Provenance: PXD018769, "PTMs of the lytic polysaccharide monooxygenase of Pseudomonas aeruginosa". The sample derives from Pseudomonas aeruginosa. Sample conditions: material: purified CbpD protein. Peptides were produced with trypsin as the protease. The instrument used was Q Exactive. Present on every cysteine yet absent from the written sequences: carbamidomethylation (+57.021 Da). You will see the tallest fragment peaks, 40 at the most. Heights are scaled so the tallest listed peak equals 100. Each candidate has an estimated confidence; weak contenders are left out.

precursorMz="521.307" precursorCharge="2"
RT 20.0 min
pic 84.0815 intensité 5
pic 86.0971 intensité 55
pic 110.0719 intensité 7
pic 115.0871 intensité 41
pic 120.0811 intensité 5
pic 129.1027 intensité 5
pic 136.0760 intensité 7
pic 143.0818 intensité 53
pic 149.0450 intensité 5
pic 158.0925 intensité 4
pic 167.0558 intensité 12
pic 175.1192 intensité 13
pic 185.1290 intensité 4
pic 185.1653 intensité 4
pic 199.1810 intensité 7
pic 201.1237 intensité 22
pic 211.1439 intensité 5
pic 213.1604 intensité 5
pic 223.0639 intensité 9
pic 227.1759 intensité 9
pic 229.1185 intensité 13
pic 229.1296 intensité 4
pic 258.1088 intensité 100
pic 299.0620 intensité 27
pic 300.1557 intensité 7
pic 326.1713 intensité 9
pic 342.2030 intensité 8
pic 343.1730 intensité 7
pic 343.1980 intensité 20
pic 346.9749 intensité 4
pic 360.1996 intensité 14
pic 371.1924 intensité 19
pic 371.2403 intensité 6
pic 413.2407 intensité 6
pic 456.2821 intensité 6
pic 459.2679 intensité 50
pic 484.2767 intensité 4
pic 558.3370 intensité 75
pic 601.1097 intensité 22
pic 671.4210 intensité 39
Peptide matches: {"AADLLVVNAR": 0.99}
Modifications: none; Formula: C45H80N14O14; Cleavages seen: 7 of 9; Precursor neutral mass: 1040.599 Da; Specificity: one end was not made by the enzyme
Annotated peaks: [(86.0971, "imm L/I"), (115.0871, "a2"), (143.0818, "b2"), (158.0925, "y1-NH3"), (175.1192, "y1"), (185.1653, "int(LV-CO)"), (199.1810, "int(LL-CO)"), (201.1237, "int(DL-CO)"), (213.1604, "int(LV)"), (227.1759, "int(LL)"), (229.1185, "int(DL)"), (229.1296, "y2-NH3"), (258.1088, "b3"), (300.1557, "int(ADL)"), (342.2030, "int(DLL)"), (343.1730, "y3-NH3"), (343.1980, "a4"), (360.1996, "y3"), (371.1924, "b4"), (413.2407, "int(ADLL)"), (456.2821, "a5"), (459.2679, "y4"), (484.2767, "b5"), (558.3370, "y5"), (671.4210, "y6")]